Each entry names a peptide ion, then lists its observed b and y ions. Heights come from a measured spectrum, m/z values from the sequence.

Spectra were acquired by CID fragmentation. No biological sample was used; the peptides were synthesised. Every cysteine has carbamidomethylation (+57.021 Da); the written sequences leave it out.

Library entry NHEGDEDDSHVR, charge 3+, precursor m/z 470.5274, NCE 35
175.119 32 y1
206.127 39 y3++
249.643 57 y4++
252.109 55 b2
274.187 43 y2
277.104 2 b5++
307.156 52 y5++
341.625 11 b6++
364.670 50 y6++
381.152 16 b3
399.138 32 b7++
411.246 34 y3
429.191 43 y7++
438.173 23 b4
456.652 32 b8++
486.704 11 y8++
498.278 23 y4
500.168 20 b9++
515.215 75 y9++
553.200 34 b5
568.697 34 b10++
579.737 100 y10++
613.305 68 y5
618.232 18 b11++
648.266 5 y11++
682.243 23 b6
728.332 7 y6
797.270 11 b7
912.297 11 b8
999.329 2 b9

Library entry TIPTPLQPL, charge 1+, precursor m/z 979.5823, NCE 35
357.213 1 y3
567.350 22 y5
623.376 2 b6
668.398 1 y6
751.435 57 b7
765.451 100 y7
848.488 21 b8

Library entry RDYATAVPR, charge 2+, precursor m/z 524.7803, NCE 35
175.119 9 y1
272.135 27 b2
371.240 3 y3
435.199 2 b3
442.277 5 y4
506.236 4 b4
543.325 7 y5
607.283 2 b5
614.362 9 y6
678.321 14 b6
777.425 100 y7
874.442 12 b8
892.452 24 y8

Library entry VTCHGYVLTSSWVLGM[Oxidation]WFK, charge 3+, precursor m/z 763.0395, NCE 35
294.181 5 y2
314.152 1 y4++
399.204 1 y6++
448.739 2 y7++
465.729 2 b8++
480.261 13 y3
516.253 2 b9++
541.778 5 y8++
559.769 1 b10++
585.294 6 y9++
603.285 4 b11++
627.296 12 y4
628.810 9 y10++
679.334 13 y11++
684.317 100 y5
696.324 27 b12++
718.298 6 b6
735.876 6 y12++
745.858 56 b13++
785.410 4 y13++
797.401 55 y6
802.401 51 b14++
817.366 7 b7
830.911 12 b15++
866.942 1 y14++
895.453 6 y15++
896.470 34 y7
904.429 20 b16++
930.450 5 b8
963.982 1 y16++
997.469 16 b17++
1031.498 4 b9
1043.998 1 y17++
1071.003 46 b18++
1082.549 8 y8
1094.521 1 y18++
1118.530 2 b10
1169.581 3 y9
1205.562 4 b11
1256.613 2 y10
1490.710 1 b13

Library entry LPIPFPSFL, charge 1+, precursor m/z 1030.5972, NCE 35
421.281 1 b4
463.255 52 y4
568.349 8 b5
610.324 5 y5
665.402 2 b6
707.376 100 y6
752.434 4 b7
820.460 13 y7
899.503 60 b8
917.513 18 y8